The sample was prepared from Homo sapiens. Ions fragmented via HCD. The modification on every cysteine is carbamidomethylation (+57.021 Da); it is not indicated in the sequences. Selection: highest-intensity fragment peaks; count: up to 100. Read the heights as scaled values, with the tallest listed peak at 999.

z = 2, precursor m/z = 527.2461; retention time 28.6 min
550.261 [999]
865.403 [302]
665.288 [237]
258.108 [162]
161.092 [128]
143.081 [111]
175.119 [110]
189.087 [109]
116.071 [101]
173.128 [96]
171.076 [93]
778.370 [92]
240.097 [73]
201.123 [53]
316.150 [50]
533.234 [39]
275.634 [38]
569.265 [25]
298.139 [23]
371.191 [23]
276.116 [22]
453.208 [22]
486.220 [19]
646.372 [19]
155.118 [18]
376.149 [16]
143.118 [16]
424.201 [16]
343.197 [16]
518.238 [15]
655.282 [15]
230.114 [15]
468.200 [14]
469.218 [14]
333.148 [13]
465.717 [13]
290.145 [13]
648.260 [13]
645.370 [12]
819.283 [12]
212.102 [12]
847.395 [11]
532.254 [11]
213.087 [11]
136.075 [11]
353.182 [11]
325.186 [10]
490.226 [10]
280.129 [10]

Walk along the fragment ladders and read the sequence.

Precursor: m/z 527.2461; charge: 2+; neutral mass: 1052.478 Da.

Here is the y series, read from the C-terminus and starting from water plus a proton (19.018):
y1 175.119: +156.101 = R
y2 290.145: +115.026 = D
y3 453.208: +163.063 = Y
y4 550.261: +97.053 = P
y5 665.288: +115.027 = D
y6 778.370: +113.082 = L/I
y7 865.403: +87.033 = S
Last y ion to whole peptide (MH+): 188.08 = possibly G + M, or S + T

b fragments, read from the N-terminus, starting with one proton (1.007):
b2 189.087: +188.080 = possibly G + M, or S + T
b3 276.116: +87.029 = S

These singly charged ions give only part of the sequence: {188.080}SLDPYDR. I and L are not distinguished.

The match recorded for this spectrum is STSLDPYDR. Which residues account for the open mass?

ST weighs 188.080, for the gap of 188.080.
Its calculated mass is 1052.477 Da, and the precursor gives 1052.478.

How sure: near certain, 99%
Peak annotations: y1+ +R = 175.119 | y2+ +D = 290.145 | y3+ +Y = 453.208 | y4+ +P = 550.261 | y4++ = 275.634 | y5+ +D = 665.288 | y5++ = 333.148 | y6+ +L = 778.370 | y7+ +S = 865.403 | b2+ +ST = 189.087 | b3+ +S = 276.116 | y4-H2O+ = 532.254 | y4-NH3+ = 533.234 | y5-NH3+ = 648.260 | y7-H2O+ = 847.395 | y7-H2O++ = 424.201 | b2-H2O+ = 171.076 | b3-H2O+ = 258.108 | b4-H2O+ = 371.191 | b5-H2O+ = 486.220 | a2+ = 161.092 | prec-H2O++ = 518.238 | internal SL-CO = 173.128 | internal SL = 201.123 | internal DP = 213.087 | internal SLD-H2O = 298.139 | internal SLD = 316.150 | internal DPY = 376.149 | Imm-Y = 136.075